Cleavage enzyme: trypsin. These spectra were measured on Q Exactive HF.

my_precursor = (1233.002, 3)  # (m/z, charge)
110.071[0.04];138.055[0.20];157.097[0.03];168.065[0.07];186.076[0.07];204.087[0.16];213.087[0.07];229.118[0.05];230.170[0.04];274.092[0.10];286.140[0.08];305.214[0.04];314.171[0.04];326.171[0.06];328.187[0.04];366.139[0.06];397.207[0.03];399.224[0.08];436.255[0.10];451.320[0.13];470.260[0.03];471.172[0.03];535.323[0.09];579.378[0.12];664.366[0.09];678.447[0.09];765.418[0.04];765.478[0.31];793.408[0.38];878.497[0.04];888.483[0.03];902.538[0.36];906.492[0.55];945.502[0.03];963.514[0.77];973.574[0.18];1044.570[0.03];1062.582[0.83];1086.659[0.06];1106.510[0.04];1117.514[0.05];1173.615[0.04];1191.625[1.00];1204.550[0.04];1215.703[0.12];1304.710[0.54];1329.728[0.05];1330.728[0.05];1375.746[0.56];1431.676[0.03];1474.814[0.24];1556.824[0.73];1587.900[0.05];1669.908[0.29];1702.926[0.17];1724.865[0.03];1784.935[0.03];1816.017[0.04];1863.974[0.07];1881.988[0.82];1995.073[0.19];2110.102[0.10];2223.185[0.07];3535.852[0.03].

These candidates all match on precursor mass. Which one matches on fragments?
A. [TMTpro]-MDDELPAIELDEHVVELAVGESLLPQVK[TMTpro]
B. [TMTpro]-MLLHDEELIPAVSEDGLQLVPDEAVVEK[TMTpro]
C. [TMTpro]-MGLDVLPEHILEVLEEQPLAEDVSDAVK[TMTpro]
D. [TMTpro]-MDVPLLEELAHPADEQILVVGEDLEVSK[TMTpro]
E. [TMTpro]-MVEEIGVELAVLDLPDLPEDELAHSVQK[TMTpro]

E

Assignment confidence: confident
Fragment ions: [(451.320, "y1"), (579.378, "y2"), (678.447, "y3"), (765.478, "y4"), (902.538, "y5"), (973.574, "y6"), (1086.659, "y7"), (1215.703, "y8"), (1330.728, "y9"), (1556.824, "y11"), (1669.908, "y12"), (1784.935, "y13"), (1881.988, "y14"), (1995.073, "y15"), (2110.102, "y16"), (2223.185, "y17"), (436.255, "b1"), (535.323, "b2"), (664.366, "b3"), (793.408, "b4"), (906.492, "b5"), (963.514, "b6"), (1062.582, "b7"), (1191.625, "b8"), (1304.710, "b9"), (1375.746, "b10"), (1474.814, "b11"), (1587.900, "b12"), (1702.926, "b13"), (1816.017, "b14"), (1863.974, "y14-H2O"), (888.483, "b5-H2O"), (945.502, "b6-H2O"), (1044.570, "b7-H2O"), (1173.615, "b8-H2O"), (765.418, "a4"), (878.497, "a5"), (157.097, "int. GV"), (213.087, "int. PD"), (229.118, "int. VE"), (286.140, "int. GVE"), (314.171, "int. ELA"), (326.171, "int. DLP"), (328.187, "int. VLD"), (399.224, "int. EIGV"), (471.172, "int. PEDE"), (110.071, "Imm-H"), (305.214, "tag ion")]